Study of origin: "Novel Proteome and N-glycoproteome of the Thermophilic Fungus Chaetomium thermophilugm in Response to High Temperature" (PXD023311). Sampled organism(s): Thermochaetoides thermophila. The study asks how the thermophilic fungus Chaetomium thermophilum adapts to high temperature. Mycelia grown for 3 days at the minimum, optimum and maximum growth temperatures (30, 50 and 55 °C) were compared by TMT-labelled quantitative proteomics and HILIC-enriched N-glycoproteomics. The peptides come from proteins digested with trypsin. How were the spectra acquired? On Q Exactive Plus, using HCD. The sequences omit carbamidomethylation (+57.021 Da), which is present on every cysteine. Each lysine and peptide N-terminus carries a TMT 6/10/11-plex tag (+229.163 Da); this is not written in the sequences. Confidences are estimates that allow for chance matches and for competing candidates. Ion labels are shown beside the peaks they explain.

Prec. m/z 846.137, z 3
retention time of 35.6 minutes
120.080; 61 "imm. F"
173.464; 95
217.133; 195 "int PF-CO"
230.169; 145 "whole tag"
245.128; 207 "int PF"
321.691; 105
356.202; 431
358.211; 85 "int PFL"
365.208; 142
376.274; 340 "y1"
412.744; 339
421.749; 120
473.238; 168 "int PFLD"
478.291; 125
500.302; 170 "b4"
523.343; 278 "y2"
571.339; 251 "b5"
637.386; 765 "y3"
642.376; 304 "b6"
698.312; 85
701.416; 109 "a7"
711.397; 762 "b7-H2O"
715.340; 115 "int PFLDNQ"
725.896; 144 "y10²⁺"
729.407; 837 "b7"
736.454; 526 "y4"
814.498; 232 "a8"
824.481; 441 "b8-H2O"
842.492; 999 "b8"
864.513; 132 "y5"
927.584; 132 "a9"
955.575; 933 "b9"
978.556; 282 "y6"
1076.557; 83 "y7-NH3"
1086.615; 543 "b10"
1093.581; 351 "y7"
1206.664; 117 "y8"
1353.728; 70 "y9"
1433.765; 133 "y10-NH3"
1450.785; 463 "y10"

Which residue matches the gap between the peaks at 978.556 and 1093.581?
The two peaks differ by 115.025; this matches aspartate (D), residue mass 115.027.

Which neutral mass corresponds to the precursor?
From (m/z − 1.00728) × 3 we get 2535.389 Da.

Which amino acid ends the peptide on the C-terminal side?
Lysine, symbol K.

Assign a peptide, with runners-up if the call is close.
AAGAAASLIMPFLDNQVNFK
Certainty: 99%
Close rivals: none